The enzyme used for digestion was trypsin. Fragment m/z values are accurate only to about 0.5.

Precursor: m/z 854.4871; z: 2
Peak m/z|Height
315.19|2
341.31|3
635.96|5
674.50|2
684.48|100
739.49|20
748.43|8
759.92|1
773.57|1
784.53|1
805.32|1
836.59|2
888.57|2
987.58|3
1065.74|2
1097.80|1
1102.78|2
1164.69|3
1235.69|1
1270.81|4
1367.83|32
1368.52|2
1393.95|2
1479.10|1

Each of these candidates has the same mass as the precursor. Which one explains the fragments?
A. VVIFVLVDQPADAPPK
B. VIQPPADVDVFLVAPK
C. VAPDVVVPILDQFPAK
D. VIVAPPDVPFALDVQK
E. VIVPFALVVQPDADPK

Answer B: VIQPPADVDVFLVAPK.

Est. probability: 99%
Peak labels: y3 315.19 | b3 341.31 | y12 2+ 635.96 | y6 674.50 | y13 2+ 684.48 | y14-H2O 2+ 739.49 | y14 2+ 748.43 | y7 773.57 | y8 888.57 | y9 987.58 | b11-NH3 1164.69 | y12 1270.81 | y13 1367.83